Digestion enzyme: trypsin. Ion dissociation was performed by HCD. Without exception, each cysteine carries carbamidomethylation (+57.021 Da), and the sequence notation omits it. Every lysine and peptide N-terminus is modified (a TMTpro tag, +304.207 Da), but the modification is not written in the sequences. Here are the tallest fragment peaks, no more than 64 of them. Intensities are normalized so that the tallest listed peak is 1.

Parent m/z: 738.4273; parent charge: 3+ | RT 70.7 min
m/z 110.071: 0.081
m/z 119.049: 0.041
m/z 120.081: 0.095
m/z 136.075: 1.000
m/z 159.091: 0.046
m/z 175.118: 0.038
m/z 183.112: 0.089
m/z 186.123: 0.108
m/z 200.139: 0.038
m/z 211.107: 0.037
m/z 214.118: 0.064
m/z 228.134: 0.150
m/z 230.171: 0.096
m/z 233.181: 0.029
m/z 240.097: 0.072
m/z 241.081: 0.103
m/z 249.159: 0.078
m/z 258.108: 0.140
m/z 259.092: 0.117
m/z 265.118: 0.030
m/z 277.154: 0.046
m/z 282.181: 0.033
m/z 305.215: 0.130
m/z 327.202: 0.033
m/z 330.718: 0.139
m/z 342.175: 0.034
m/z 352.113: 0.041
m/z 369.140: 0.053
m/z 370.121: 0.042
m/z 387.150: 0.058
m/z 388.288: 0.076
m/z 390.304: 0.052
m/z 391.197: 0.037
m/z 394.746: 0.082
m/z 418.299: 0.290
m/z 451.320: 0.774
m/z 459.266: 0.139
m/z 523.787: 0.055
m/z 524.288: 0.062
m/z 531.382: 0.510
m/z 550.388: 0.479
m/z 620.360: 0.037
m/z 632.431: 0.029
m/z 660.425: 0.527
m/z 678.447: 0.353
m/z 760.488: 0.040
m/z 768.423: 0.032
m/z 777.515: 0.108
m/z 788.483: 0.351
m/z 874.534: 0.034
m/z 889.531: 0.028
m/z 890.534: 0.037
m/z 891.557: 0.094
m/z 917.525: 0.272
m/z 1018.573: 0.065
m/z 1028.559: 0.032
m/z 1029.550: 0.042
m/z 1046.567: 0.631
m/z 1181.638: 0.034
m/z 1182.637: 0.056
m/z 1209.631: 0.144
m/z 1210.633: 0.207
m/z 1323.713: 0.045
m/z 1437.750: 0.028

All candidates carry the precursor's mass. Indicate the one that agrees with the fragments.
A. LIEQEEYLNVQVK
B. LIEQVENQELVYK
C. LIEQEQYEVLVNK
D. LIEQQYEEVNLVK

A: LIEQEEYLNVQVK.

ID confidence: 99%
Fragment matches: imm. Y (136.075), int(NV-CO) (186.123), int(LN-CO) (200.139), int(NV) (214.118), int(LN) (228.134), int(EQ-H2O) (240.097), int(EE-H2O) (241.081), int(YL-CO) (249.159), int(EQ) (258.108), int(EE) (259.092), int(YL) (277.154), tag ion (305.215), int(LNV) (327.202), int(NVQ) (342.175), int(EQE-H2O) (369.140), int(EQE) (387.150), a1 (390.304), int(YLN) (391.197), b1 (418.299), y1 (451.320), b2 (531.382), y2 (550.388), a3 (632.431), b3 (660.425), y3 (678.447), y4-NH3 (760.488), y10-H2O(2+) (768.423), y4 (777.515), b4 (788.483), y5-NH3 (874.534), a5 (889.531), y5 (891.557), b5 (917.525), a6 (1018.573), b6-H2O (1028.559), b6-NH3 (1029.550), b6 (1046.567), a7 (1181.638), b7 (1209.631), b7 iso1 (1210.633)